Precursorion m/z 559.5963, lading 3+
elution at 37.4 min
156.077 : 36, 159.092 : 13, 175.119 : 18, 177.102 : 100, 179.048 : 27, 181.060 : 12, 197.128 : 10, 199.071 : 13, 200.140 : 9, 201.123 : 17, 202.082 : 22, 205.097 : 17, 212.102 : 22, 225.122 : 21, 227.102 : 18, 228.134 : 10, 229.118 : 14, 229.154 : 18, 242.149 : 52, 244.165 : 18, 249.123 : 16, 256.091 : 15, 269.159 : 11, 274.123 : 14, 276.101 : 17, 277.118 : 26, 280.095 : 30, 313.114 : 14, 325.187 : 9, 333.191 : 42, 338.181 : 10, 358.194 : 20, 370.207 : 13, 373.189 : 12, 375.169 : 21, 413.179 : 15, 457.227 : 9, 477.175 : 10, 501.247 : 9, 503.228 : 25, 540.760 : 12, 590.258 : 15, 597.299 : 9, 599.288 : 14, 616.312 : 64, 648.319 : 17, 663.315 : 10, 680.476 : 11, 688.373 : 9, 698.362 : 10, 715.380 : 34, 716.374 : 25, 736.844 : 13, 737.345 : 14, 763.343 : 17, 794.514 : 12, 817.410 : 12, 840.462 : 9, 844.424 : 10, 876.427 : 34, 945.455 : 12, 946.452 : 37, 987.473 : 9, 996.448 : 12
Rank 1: GFFEVTHDITHLTC(+57.02)
Estimated confidence: possible, 60%
Fragment ions:
mz,ion
177.102,a2+
179.048,y1+
205.097,b2+
280.095,y2+
375.169,y3-H2O+
663.315,y11++
736.844,y12++
737.345,y12++ M+1
996.448,y8+

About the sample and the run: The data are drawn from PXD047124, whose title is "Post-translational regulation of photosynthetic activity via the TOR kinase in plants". Sample: Nicotiana benthamiana. Recorded for this sample: material: leaf; treatment: AZD-8055 (TOR inhibitor); dose: 10 µM. Digestion enzyme: trypsin. Run on Q Exactive, fragmented with HCD.